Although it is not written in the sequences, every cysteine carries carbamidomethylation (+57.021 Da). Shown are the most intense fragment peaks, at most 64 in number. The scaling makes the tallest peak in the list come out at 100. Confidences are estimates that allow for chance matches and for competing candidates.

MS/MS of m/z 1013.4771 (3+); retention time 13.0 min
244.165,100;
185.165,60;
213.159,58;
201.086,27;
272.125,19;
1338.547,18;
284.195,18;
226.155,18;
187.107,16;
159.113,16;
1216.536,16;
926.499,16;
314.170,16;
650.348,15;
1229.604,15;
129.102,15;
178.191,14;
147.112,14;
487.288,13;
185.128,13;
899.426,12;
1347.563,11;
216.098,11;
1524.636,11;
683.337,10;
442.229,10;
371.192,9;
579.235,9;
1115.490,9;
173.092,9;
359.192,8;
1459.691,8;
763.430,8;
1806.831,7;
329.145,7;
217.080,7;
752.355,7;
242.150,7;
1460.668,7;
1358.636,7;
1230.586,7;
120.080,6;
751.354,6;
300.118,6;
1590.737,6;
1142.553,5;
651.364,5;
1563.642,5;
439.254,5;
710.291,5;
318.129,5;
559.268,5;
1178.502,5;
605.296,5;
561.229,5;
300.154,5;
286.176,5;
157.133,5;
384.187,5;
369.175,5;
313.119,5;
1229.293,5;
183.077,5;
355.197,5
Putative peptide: VLAEAGLSETNFSEMTESTDYLYKDPK, 99%
Monoisotopic mass: 3037.4114 Da
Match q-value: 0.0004
Observed mass: 3037.409 Da
Order not shown by the fragments: V1-L2, E4-F12, S13-E14, T19-D20
Peak identities: 120.08 = immonium F | 129.10 = y1-H2O | 147.11 = y1 | 157.13 = LA-CO internal | 173.09 = AE-CO internal | 183.08 = AE-H2O internal | 185.13 = LA internal | 185.17 = a2 | 201.09 = AE internal | 213.16 = b2 | 216.10 = TN internal | 217.08 = SE internal | 226.16 = y2-H2O | 242.15 = AGL internal | 244.17 = y2 | 272.13 = AEA internal | 284.20 = b3 | 300.12 = SET-H2O internal | 314.17 = LAE internal | 318.13 = SET internal | 329.15 = AEAG internal | 359.19 = y3 | 371.19 = EAGL internal | 487.29 = y4 | 650.35 = y5 | 763.43 = y6 | 926.50 = y7 | 1142.55 = y9 | 1229.60 = y10 | 1358.64 = y11 | 1459.69 = y12 | 1590.74 = y13 | 1806.83 = y15

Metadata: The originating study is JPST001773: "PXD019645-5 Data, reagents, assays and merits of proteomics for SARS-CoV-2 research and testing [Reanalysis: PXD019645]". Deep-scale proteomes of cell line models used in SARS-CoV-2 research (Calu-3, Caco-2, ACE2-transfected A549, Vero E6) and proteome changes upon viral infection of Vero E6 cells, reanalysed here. Digestion: trypsin. The instrument was Orbitrap Fusion Lumos.